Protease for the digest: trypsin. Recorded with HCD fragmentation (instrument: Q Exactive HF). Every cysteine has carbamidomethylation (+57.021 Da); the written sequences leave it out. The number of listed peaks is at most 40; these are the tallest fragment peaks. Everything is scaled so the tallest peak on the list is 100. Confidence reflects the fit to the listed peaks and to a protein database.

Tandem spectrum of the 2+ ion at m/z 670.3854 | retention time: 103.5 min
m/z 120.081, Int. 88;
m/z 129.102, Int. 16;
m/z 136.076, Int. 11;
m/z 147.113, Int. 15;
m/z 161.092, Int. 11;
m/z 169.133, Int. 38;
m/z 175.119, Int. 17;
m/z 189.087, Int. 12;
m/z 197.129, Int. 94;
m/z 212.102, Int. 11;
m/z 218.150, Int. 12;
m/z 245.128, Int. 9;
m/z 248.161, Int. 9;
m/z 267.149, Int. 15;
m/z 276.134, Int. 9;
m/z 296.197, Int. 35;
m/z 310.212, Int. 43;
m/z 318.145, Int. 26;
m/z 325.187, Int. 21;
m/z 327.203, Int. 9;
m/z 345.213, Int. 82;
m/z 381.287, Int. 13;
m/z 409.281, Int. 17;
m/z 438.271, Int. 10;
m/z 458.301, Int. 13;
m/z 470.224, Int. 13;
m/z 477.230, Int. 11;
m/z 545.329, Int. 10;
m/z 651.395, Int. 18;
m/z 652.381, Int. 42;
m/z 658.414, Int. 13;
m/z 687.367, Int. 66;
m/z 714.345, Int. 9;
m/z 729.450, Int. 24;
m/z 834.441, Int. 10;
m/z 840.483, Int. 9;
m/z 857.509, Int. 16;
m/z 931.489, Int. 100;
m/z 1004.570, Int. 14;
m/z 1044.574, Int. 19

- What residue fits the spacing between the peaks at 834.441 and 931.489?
  The interval measures 97.048 and matches proline (P), residue mass 97.053.

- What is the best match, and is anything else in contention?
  {"VPVLPFPLSGDAK": "very high"}

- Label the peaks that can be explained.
  120.08 is imm. F, 129.10 is y1-H2O, 147.11 is y1, 169.13 is a2, 197.13 is b2, 218.15 is y2, 245.13 is internal PF, 296.20 is b3, 310.21 is internal PVL, 381.29 is a4, 409.28 is b4, 470.22 is internal PLSGD, 477.23 is y5, 687.37 is y7, 834.44 is y8, 931.49 is y9, 1044.57 is y10
Likely also present: TSFFQALSIPTK, charge 2, m/z 670.37; its peaks: 189.09 is b2, 248.16 is y2, 345.21 is y3, 545.33 is y5, 658.41 is y6, 729.45 is y7, 857.51 is y8